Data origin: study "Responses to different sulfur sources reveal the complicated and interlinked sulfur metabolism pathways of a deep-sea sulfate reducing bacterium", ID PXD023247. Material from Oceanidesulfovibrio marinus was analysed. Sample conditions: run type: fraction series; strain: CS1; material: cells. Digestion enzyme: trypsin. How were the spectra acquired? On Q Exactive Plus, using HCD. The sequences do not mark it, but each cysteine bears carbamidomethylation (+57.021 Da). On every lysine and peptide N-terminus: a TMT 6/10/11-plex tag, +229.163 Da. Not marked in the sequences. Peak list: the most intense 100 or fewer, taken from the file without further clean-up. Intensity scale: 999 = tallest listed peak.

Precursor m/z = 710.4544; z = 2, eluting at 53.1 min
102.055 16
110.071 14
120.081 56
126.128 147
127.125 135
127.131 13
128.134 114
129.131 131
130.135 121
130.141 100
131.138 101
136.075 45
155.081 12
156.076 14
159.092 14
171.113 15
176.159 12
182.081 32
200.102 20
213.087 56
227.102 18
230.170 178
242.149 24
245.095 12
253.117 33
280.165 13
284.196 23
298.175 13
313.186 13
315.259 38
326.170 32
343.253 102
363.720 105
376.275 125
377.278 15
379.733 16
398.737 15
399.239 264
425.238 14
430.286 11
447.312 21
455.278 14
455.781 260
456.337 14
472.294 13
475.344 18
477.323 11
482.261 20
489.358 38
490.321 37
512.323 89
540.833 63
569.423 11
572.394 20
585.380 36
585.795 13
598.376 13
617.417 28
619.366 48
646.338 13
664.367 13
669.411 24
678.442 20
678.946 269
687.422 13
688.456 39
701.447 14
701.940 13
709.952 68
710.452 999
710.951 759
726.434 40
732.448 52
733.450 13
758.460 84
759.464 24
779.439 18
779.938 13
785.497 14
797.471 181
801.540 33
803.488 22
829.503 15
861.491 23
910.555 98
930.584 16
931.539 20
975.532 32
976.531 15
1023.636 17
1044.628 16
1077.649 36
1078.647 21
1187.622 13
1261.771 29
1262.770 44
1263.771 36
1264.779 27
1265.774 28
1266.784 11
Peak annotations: 376.275 y1 +K, 489.358 y2 +L, 617.417 y3 +Q, 688.456 y4 +A, 801.540 y5 +L, 930.584 y6 +E, 1077.649 y7 +F, 343.253 b1 +L, 490.321 b2 +F, 619.366 b3 +E, 732.448 b4 +L, 803.488 b5 +A, 931.539 b6 +Q, 1044.628 b7 +L, 315.259 a1, 701.447 p-H2O++, 701.940 p-NH3++, 710.452 p++, 313.186 int LAQ, 102.055 imm(E), 120.081 imm(F), 230.170 tag ion, 126.128 tag reporter, 127.125 tag reporter, 127.131 tag reporter, 128.134 tag reporter, 129.131 tag reporter, 130.135 tag reporter, 130.141 tag reporter, 131.138 tag reporter, 377.278 y1 isotope, 710.951 p++ isotope, 733.450 b4 isotope, 1078.647 y7 isotope
Candidates:
1. LFELAQLK (99%)
Mods: only the fixed ones; Chemical formula: C62[13C]8H116N12[15N]2O16; Calculated monoisotopic mass: 1418.8903 Da; Precursor mass error: +2.8 ppm; Cleavages seen: 7 of 7; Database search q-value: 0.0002; Measured neutral mass: 1418.894 Da; Stretches of unproven order: none